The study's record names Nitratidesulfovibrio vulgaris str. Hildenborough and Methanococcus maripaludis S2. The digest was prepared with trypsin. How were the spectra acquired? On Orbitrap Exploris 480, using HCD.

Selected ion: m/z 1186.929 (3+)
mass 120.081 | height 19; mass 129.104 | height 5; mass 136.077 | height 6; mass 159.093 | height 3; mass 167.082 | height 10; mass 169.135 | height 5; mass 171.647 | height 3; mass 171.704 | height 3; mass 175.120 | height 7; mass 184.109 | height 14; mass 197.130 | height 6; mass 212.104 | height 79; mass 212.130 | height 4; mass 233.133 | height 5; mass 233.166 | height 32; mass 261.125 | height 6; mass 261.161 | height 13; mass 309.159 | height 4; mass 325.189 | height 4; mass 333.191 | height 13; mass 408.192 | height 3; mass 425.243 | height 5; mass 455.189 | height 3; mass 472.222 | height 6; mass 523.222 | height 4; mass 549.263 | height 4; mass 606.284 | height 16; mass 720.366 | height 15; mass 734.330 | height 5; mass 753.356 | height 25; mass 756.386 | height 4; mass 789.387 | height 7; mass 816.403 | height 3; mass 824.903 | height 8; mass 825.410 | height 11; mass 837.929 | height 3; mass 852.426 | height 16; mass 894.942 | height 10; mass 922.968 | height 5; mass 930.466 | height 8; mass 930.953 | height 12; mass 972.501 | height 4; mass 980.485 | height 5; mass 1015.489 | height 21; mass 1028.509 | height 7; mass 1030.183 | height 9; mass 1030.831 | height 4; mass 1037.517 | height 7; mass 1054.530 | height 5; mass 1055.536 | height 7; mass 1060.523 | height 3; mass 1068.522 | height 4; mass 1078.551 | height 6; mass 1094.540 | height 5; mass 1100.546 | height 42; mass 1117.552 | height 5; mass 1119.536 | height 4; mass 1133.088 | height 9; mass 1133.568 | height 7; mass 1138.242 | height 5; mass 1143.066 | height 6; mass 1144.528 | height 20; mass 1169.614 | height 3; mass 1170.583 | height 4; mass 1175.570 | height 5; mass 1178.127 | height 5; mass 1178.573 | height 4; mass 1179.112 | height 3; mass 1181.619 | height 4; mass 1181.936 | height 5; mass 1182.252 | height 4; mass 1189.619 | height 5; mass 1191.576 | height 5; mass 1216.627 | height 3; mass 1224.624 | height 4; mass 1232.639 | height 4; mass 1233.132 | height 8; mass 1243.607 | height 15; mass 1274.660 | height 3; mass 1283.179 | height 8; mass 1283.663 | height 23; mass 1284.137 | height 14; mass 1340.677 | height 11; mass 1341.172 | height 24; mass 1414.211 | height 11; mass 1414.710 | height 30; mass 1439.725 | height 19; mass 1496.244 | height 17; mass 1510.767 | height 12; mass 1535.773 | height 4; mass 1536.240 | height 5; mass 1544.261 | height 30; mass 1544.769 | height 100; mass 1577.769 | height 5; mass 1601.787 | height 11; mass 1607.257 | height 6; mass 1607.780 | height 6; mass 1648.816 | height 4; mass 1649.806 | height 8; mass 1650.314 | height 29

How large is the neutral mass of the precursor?
3557.765 Da, where the mass equals 3 times (m/z − 1.00728).

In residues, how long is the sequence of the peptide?
32 amino acid residues.

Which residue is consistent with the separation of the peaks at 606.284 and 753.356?
The difference is 147.072, which corresponds to phenylalanine (F), residue mass 147.068.

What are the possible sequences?
FLPNPYFDTSLRPQSGLDAPVVEYVFGTDSAR [very high]

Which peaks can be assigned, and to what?
175.120	y1 +R
333.191	y3 +SA
549.263	y5 +TD
606.284	y6 +G
753.356	y7 +F
852.426	y8 +V
1015.489	y9 +Y
1144.528	y10 +E
1243.607	y11 +V
1439.725	y13 +PV
720.366	y13^2+
1510.767	y14 +A
1054.530	y20^2+
1232.639	y23^2+ +SLR
1283.179	y24^2+ +T
1340.677	y25^2+ +D
1414.211	y26^2+ +F
1544.261	y28^2+ +PY
1649.806	y30^2+ +PN
261.161	b2 +FL
1060.523	b19^2+
1607.780	y15-18
1274.660	y24-17^2+
1535.773	y28-17^2+
1100.546	b20-17^2+
1648.816	b30-17^2+
233.166	a2
309.159	internal-PNP
325.189	internal-LPN
408.192	internal-PYF
425.243	internal-PVVE
472.222	internal-PNPY
523.222	internal-PYFD
120.081	Imm-F
136.077	Imm-Y
1233.132	y23^2+ M+1
1341.172	y25^2+ M+1
1414.710	y26^2+ M+1
1544.769	y28^2+ M+1
1650.314	y30^2+ M+1

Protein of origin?
Nucleotide-binding protein DVU_1631 (DVU_1631, Q72BK4, Nitratidesulfovibrio vulgaris), residues 206 to 237.

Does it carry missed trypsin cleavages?
Missed cleavages: none.

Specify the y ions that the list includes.
y1, y3, y5, y6, y7, y8, y9, y10, y11, y13, y14, y20, y23, y24, y25, y26, y28 and y30.